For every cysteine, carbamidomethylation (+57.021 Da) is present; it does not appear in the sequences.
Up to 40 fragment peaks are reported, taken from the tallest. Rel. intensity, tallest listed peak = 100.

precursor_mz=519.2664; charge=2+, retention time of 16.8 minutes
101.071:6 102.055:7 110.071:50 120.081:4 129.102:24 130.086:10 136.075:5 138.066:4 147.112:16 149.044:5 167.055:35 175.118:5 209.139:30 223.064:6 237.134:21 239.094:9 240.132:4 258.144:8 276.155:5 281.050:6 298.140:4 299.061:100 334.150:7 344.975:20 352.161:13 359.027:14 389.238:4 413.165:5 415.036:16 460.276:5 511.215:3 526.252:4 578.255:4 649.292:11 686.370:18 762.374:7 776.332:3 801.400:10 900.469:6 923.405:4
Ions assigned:
147.11 y1
276.16 y2
389.24 y3
460.28 y4
686.37 y6
801.40 y7
900.47 y8
237.13 b2
352.16 b3
578.26 b5
649.29 b6
762.37 b7
129.10 y1-H2O
130.09 y1-NH3
258.14 y2-H2O
334.15 b3-H2O
209.14 a2
298.14 internal-PEA
413.17 internal-DPEA
102.06 immonium E
110.07 immonium H
Call: HVDPEALQ(+0.98)K
Probability: 99%
Chemical formula: C45H72N12O16 | Calculated monoisotopic mass: 1036.5189 Da | Precursor mass error: -0.7 ppm | Protein: Sperm microtubule inner protein 6 (SPMIP6, Q8NCR6) | Residues: 54-62 | Species: Homo sapiens

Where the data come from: The sample originates from Homo sapiens. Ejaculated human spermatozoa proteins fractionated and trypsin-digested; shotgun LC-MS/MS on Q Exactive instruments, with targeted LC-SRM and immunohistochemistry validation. Sample conditions: material: ejaculated spermatozoa. Digest: trypsin. Ions fragmented via HCD.